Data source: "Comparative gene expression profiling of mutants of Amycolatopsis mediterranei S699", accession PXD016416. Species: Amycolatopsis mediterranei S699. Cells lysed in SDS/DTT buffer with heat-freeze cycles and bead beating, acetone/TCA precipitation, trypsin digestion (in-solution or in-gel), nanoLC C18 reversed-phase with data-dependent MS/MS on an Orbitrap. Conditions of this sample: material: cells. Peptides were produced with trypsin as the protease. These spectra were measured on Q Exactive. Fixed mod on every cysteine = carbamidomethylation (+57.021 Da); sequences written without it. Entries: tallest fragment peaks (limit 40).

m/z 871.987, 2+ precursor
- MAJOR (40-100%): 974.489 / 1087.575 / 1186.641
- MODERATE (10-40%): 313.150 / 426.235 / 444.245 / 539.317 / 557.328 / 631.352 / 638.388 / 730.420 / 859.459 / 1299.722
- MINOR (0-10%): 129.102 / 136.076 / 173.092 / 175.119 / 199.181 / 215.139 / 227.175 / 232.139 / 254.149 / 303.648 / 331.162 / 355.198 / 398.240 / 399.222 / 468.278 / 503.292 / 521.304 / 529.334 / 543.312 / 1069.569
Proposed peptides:
  ATGTLLVLDEVQTGLGR (99%)
Modifications: none
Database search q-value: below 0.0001
Interpreted peaks:
173.09,b2
175.12,y1
199.18,LL-CO internal
215.14,TL internal
227.18,LL internal
232.14,y2
313.15,b4-H2O
331.16,b4
426.24,b5-H2O
444.25,b5
503.29,y5
529.33,a6
539.32,b6-H2O
557.33,b6
631.35,y6
638.39,b7-H2O
730.42,y7
859.46,y8
974.49,y9
1069.57,y10-H2O
1087.58,y10
1186.64,y11
1299.72,y12